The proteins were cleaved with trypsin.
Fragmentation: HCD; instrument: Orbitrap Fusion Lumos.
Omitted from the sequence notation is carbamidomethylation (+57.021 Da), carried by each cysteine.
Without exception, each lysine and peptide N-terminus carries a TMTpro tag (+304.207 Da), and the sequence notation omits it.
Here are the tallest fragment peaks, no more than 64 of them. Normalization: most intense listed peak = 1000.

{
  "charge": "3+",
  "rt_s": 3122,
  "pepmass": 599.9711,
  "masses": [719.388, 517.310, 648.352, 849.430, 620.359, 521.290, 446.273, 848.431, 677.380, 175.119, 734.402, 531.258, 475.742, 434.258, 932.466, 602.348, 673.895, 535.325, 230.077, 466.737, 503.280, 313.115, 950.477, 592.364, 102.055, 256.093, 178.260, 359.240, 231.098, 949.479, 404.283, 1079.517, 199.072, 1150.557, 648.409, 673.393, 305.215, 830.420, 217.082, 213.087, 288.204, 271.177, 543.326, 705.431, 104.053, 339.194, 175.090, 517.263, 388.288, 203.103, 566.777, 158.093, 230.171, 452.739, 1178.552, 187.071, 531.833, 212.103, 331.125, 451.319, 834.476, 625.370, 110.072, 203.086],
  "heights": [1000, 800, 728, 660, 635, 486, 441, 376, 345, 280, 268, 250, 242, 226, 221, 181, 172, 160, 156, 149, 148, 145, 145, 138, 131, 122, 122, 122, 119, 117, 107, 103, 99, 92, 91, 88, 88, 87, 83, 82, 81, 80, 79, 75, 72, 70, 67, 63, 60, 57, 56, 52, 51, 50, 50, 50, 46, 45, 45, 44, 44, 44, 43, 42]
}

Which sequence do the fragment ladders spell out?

The precursor has m/z 599.9711 and charge 3+, which gives a neutral mass of 1796.891 Da.

The y ions, taken from the C-terminus, build up from water plus a proton (19.018):
y1 175.119: +156.101 = R
y2 288.204: +113.085 = L/I
y3 359.240: +71.036 = A
y4 446.273: +87.033 = S
y5 517.310: +71.037 = A
y6 648.352: +131.042 = M
y7 719.388: +71.036 = A
y8 848.431: +129.043 = E
y9 949.479: +101.048 = T
y 1178.552: +229.073 = possibly D + N
Last y ion to MH+: 619.35 = possibly E + W, after taking off the terminal +304.21

b-ion ladder, read starting at the N-terminus, from a single proton (1.007):
b1 434.258: +433.251 = E with the terminal +304.21
b2 521.290: +87.032 = S
b3 620.359: +99.069 = V
b4 677.380: +57.021 = G
b5 734.402: +57.022 = G
b6 849.430: +115.028 = D
b7 950.477: +101.047 = T
b8 1079.517: +129.040 = E
b9 1150.557: +71.040 = A

The spectrum matches ESVGGDTEAMASALR, whose calculated mass is 1796.890 Da. The masses do not tell L from I, so that choice is not read from the ladders.

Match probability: 99%
Interpreted peaks:
y7 719.388
y5 517.310
y6 648.352
b6 849.430
b3 620.359
b2 521.290
y4 446.273
y8 848.431
b4 677.380
y1 175.119
b5 734.402
b1 434.258
b7-18 932.466
b3-18 602.348
int(GGD) 230.077
b2-18 503.280
b7 950.477
a3 592.364
immonium E 102.055
y3 359.240
int(TE) 231.098
y9 949.479
b8 1079.517
int(DT-18) 199.072
b9 1150.557
intact tag 305.215
y8-18 830.420
int(DT) 217.082
int(TE-18) 213.087
y2 288.204
y2-17 271.177
immonium M 104.053
int(AM-28) 175.090
int(TE-28) 203.103
y1-17 158.093
y12 1178.552
int(GGDT) 331.125
int(AM) 203.086
Further peaks fit a co-eluting peptide: VMLGETNPADSKPGTIR [z=4] - b2 535.325, y5 543.326, b3 648.409, b4 705.431, b5 834.476